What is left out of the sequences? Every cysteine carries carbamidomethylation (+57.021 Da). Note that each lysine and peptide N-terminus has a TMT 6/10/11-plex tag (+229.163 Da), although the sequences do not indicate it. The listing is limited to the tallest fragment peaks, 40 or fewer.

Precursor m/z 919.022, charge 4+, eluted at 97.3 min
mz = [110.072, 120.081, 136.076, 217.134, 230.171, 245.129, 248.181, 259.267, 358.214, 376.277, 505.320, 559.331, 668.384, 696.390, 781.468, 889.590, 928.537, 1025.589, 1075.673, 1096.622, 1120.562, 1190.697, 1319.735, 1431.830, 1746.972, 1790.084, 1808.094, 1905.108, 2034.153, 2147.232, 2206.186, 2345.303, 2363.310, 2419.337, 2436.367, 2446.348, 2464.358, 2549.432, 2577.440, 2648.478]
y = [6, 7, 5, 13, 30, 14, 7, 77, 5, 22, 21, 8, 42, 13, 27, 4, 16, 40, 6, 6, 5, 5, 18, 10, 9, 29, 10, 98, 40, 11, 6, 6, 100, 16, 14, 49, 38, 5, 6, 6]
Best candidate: KTTQWSEIKN[Deamidated]EITDTLAPFLYEK
Confidence: fairly high, 90%
Competing matches: KTTQWSEIKNEITDTLAPFLYEK picked at isotope +1 [very low, 5%]
Modifications: deamidation on N10
Calculated monoisotopic mass: 3672.0474 Da
Intensity explained: 79%
Fragment assignments for the leading candidate: 120.081: imm F, 136.076: imm Y, 217.134: PF-CO internal, 230.171: intact tag, 245.129: PF internal, 358.214: PFL internal, 376.277: y1, 505.320: y2, 668.384: y3, 781.468: y4, 928.537: y5, 1025.589: y6, 1096.622: y7, 1190.697: b6, 1319.735: b7, 1790.084: b9, 1905.108: b10, 2034.153: b11, 2147.232: b12, 2345.303: b14-H2O, 2363.310: b14, 2436.367: a15, 2446.348: b15-H2O, 2464.358: b15, 2549.432: a16, 2577.440: b16, 2648.478: b17

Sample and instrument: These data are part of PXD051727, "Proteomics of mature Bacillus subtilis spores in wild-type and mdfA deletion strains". The sample derives from Bacillus subtilis PY79. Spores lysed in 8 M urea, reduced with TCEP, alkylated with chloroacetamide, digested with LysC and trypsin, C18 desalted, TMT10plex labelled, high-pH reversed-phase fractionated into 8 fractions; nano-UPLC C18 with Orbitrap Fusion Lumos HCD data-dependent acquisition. Protease for the digest: trypsin.